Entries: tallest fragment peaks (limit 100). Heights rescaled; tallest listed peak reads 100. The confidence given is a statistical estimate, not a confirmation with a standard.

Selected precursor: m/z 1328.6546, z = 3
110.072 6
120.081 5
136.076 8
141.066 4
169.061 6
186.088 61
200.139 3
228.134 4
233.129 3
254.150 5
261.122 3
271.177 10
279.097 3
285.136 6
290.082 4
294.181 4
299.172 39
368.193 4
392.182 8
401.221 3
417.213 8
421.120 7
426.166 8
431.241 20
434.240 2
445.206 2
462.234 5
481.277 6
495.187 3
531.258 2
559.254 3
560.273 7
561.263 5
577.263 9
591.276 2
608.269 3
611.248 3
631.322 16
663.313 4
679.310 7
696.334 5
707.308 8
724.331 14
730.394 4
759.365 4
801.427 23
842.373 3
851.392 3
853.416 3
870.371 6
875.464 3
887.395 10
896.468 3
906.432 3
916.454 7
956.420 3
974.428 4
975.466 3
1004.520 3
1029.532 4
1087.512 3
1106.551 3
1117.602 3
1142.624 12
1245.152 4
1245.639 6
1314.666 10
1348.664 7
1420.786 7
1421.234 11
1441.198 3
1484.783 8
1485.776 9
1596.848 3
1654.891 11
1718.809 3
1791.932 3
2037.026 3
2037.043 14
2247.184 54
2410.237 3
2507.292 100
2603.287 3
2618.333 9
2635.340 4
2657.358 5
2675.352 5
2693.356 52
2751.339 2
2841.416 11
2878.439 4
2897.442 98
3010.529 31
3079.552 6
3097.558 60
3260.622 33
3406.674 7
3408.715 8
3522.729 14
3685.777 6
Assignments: y2 (294.181) | y3 (431.241) | y5 (631.322) | y6 (730.394) | y7 (801.427) | y7++ (401.221) | y8 (916.454) | y9 (1029.532) | y10 (1142.624) | y12 (1314.666) | y14 (1484.783) | y16 (1654.891) | y17 (1791.932) | y17++ (896.468) | y20 (2037.043) | y22 (2247.184) | y23 (2410.237) | y24 (2507.292) | y26 (2693.356) | y28 (2897.442) | y29 (3010.529) | y30 (3097.558) | y31 (3260.622) | y33 (3522.729) | y34 (3685.777) | b2 (186.088) | b3 (299.172) | b4 (462.234) | b5 (577.263) | b6 (724.331) | b7 (887.395) | b8 (974.428) | b9 (1087.512) | y24-H2O++ (1245.152) | y24-NH3++ (1245.639) | y25-H2O (2618.333) | y26-H2O (2675.352) | y30-H2O (3079.552) | b2-NH3 (169.061) | b4-NH3 (445.206) | b5-H2O (559.254) | b6-NH3 (707.308) | b7-NH3 (870.371) | b8-H2O (956.420) | b33-H2O (3406.674) | a3 (271.177) | a4 (434.240) | a6 (696.334) | internal-NI-CO (200.139) | internal-NI (228.134) | internal-PY-CO (233.129) | internal-PY (261.122) | internal-YD (279.097) | internal-HF (285.136) | internal-IYD (392.182) | internal-YDF (426.166) | immonium H (110.072) | immonium F (120.081) | immonium Y (136.076) | y14 iso1 (1485.776)
Assignment: ANIYDFYSLGFGEPYPISGTHGLGLGDLLDAVAEHFK - firm
Mods: none
Calculated mass: 3982.9418 Da
Share of listed intensity explained: 83%
Backbone bonds with an ion: 25 of 36
Source protein: GTPase Der (der, P50743)
Taxon: Bacillus subtilis
Observed mass: 3982.942 Da

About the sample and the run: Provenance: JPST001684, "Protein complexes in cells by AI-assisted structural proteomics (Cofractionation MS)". Species of origin: Bacillus subtilis subsp. subtilis str. 168. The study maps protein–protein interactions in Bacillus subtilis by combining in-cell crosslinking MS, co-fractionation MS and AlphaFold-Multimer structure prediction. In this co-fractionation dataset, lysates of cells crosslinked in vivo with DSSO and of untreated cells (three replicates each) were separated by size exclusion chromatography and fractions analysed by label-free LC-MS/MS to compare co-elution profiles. Experimental condition: strain: 168. Proteolysis: trypsin. Instrument of acquisition: Q Exactive.